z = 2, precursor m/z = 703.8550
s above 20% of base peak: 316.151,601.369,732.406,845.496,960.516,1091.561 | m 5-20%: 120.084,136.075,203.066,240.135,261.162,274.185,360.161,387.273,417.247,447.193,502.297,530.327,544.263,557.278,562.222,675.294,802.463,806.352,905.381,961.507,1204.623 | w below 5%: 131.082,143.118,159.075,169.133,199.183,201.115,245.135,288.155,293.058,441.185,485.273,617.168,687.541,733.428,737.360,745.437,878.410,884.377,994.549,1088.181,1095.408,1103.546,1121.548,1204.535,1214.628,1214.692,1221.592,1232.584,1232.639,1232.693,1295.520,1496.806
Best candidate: SDIMDIMVDLVR
Assignment confidence: almost certain, 99%
Modifications: none | Chemical formula: C59H103N15O20S2 | Precursor mass error: +0.7 ppm | Bonds covered: 10 of 11 | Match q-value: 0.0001 | Source protein: Glucan endo-1,3-beta-glucosidase (CEY00_Acc08107, A0A2R6RDP7) | Residues whose order the peaks leave open: S1-D2
Ions assigned:
ion	m/z
y9	1091.56
y8	960.52
y6	732.41
b3	316.15
y7	845.50
y5	601.37
b5	562.22
int DIM	360.16
y4	502.30
b6	675.29
b2	203.07
y2	274.19
y3	387.27
b4	447.19
b7	806.35
y10	1204.62
y4-NH3	485.27
a3	288.16
b11	1232.58

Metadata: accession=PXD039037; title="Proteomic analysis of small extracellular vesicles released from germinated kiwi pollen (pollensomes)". The sample originates from Actinidia chinensis. Sample details: material: extracellular vesicles from pollen; treatment: germinated pollen; medium: germination medium (10% sucrose, boric acid, calcium nitrate). The proteins had been digested by trypsin. Run on TripleTOF 6600.